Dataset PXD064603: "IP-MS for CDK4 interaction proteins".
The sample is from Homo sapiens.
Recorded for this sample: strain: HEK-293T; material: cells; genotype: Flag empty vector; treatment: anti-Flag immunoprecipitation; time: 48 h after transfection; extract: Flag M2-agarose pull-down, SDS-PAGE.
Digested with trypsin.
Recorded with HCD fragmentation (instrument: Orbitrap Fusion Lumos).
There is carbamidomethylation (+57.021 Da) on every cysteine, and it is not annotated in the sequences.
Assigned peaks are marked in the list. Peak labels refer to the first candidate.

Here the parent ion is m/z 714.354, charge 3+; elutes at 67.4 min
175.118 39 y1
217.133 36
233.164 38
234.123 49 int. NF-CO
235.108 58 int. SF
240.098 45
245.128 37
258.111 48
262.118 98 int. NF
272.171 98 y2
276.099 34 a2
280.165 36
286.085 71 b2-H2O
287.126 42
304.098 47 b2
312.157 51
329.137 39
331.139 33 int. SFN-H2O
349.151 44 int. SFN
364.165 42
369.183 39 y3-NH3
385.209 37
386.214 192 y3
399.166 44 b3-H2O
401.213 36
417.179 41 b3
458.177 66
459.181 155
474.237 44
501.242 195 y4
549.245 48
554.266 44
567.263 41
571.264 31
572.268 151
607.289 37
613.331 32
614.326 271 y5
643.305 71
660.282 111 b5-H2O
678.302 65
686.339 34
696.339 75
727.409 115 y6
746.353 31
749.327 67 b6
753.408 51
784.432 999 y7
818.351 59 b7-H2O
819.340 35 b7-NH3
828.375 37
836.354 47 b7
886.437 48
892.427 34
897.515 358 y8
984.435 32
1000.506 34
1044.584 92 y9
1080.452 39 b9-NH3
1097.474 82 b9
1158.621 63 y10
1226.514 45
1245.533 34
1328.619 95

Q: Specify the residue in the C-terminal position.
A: Arginine, R.

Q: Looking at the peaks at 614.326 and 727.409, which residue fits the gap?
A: The spacing comes out at 113.083. That corresponds to leucine or isoleucine (L/I), residue mass 113.084.

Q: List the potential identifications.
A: E(+14.02)CINFASFNFLGLLDNPR
Conf.: 0.90

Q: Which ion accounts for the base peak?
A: m/z 784.432 = y7; the last 7 residues (GLLDNPR), charge 1+.

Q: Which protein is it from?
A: Serine palmitoyltransferase 1 (SPTLC1, O15269), residues 99 to 116.

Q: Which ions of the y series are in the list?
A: y1, y2, y3, y4, y5, y6, y7, y8, y9 and y10.